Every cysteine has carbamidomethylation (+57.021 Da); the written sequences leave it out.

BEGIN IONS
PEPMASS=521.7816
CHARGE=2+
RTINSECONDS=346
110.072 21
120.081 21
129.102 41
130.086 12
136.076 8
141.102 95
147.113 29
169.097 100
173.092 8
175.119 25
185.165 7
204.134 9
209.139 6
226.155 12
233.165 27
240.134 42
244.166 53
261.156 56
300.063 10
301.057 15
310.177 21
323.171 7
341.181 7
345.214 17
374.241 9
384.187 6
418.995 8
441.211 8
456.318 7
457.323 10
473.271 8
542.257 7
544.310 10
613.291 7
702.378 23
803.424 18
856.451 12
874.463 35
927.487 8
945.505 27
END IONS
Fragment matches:
129.10,y1-18
130.09,y1-17
141.10,a2
147.11,y1
169.10,b2
173.09,internal-AT
226.16,y2-18
240.13,b3
244.17,y2
323.17,b4-18
341.18,b4
345.21,y3
473.27,y5
544.31,y6
702.38,y8
803.42,y9
856.45,y10-18
874.46,y10
927.49,y11-18
945.51,y11
Proposed peptide: PAATGTAGATPK (very high)
PTMs: none | Calculated monoisotopic mass: 1041.5455 Da | Error: +3.0 ppm | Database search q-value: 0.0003 | Protein match: EF-1-gamma C-terminal domain-containing protein (CHLRE_16g690991v5, A0A2K3CW94) | Taxon: Chlamydomonas reinhardtii | Order not shown by the fragments: G5-T6, G8-A9

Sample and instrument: Source species: Chlamydomonas reinhardtii. Cilia isolated by pH shock deciliation and sucrose gradient; RIPA lysis, acetone precipitation, reduction/alkylation, trypsin digestion in SDC; nano-LC C18 (EASY-nLC1200) on Q Exactive HF-X, DDA top 20 HCD; label-free quantification. Sample details: strain: 21gr (CC-1690, mt+); genotype: wild type; material: cilia. Proteolysis: trypsin. The technique used to fragment the peptides was HCD.